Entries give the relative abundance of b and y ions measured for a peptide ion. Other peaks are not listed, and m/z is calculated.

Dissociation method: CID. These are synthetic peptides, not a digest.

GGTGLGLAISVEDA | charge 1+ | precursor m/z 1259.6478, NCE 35
520.225	8	y5
556.309	5	b7
627.346	12	b8
633.309	8	y6
704.346	42	y7
740.430	42	b9
817.430	6	y8
827.462	17	b10
874.452	17	y9
926.531	29	b11
987.536	6	y10
1044.557	15	y11
1055.573	37	b12
1145.605	8	y12
1170.600	100	b13

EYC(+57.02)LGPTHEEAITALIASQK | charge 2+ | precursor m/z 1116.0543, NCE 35
362.203	22	y3
433.241	51	y4
453.144	12	b3
546.325	32	y5
566.228	5	b4
623.249	5	b5
644.269	5	b11^2
659.409	34	y6
700.811	5	b12^2
705.883	17	y13^2
720.302	2	b6
730.446	27	y7
751.335	5	b13^2
756.407	10	y14^2
786.854	29	b14^2
804.933	37	y15^2
821.350	7	b7
831.493	83	y8
833.444	90	y16^2
843.396	24	b15^2
889.986	32	y17^2
899.938	7	b16^2
935.456	10	b17^2
944.578	34	y9
958.409	27	b8
970.001	100	y18^2
978.972	12	b18^2
1015.615	46	y10
1043.001	17	b19^2
1051.533	83	y19^2
1087.451	44	b9
1144.657	44	y11
1216.494	24	b10
1273.700	71	y12
1287.531	22	b11
1400.615	61	b12
1410.759	41	y13
1501.663	17	b13
1511.806	10	y14
1572.700	24	b14
1608.859	46	y15
1665.881	51	y16
1685.784	39	b15
1778.965	10	y17
1798.868	39	b16
1869.905	15	b17
1938.995	5	y18
1956.937	7	b18

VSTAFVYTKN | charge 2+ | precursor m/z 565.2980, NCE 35
187.108	7	b2
261.156	12	y2
288.155	2	b3
312.671	2	y5^2
359.193	15	b4
362.203	15	y3
421.724	2	y7^2
472.248	15	y8^2
499.271	10	b9^2
506.261	78	b5
525.267	63	y4
605.329	85	b6
624.335	44	y5
768.393	15	b7
771.404	56	y6
842.441	15	y7
869.440	20	b8
943.488	41	y8
997.535	100	b9
1030.520	7	y9

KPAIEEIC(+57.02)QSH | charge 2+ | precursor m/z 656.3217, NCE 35
226.155	24	b2
243.109	24	y2
297.192	6	b3
371.167	9	y3
391.226	6	b7^2
410.276	26	b4
451.687	3	y7^2
471.242	6	b8^2
508.229	12	y8^2
531.198	50	y4
535.271	9	b9^2
539.319	24	b5
543.748	21	y9^2
578.787	9	b10^2
592.274	100	y10^2
644.282	50	y5
668.361	18	b6
773.325	50	y6
781.445	53	b7
902.367	88	y7
941.476	29	b8
1015.451	62	y8
1069.535	47	b9
1086.488	62	y9
1156.567	82	b10
1183.541	62	y10

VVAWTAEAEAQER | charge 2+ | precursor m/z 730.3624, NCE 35
270.181	9	b3
304.162	13	y2
432.220	31	y3
456.261	19	b4
502.736	2	y9^2
503.257	58	y4
557.308	15	b5
595.775	25	y10^2
628.345	21	b6
631.294	33	y11^2
632.300	62	y5
680.828	4	y12^2
703.337	59	y6
757.388	21	b7
828.425	28	b8
832.380	63	y7
903.417	74	y8
957.468	33	b9
1004.464	100	y9
1028.505	26	b10
1156.563	16	b11
1190.544	24	y10
1261.581	30	y11
1285.606	6	b12

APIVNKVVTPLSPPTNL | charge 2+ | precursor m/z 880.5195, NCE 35
381.250	2	b4
411.266	3	b8^2
444.245	5	y4
495.293	3	b5
510.316	2	b10^2
541.298	100	y5
610.374	2	b12^2
623.388	6	b6
628.330	22	y6
690.398	1	y13^2
707.427	4	b14^2
722.456	11	b7
739.932	1	y14^2
741.414	2	y7
757.951	4	b15^2
796.475	2	y15^2
814.972	6	b16^2
821.524	49	b8
838.467	93	y8
845.001	4	y16^2
922.572	81	b9
939.515	48	y9
1019.625	3	b10
1038.583	7	y10
1132.709	25	b11
1137.651	6	y11
1219.741	75	b12
1265.746	2	y12
1316.794	2	b13
1379.789	4	y13
1478.858	2	y14

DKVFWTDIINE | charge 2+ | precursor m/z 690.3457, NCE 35
244.129	6	b2
262.103	35	y2
343.198	10	b3
375.187	19	y3
389.200	3	b6^2
488.271	12	y4
490.266	49	b4
503.256	4	b8^2
559.798	7	b9^2
603.298	28	y5
616.819	33	b10^2
632.832	19	y10^2
676.345	54	b5
704.346	28	y6
777.393	36	b6
890.425	51	y7
892.420	15	b7
1005.504	42	b8
1037.494	18	y8
1118.588	100	b9
1136.562	8	y9
1232.631	16	b10
1264.657	1	y10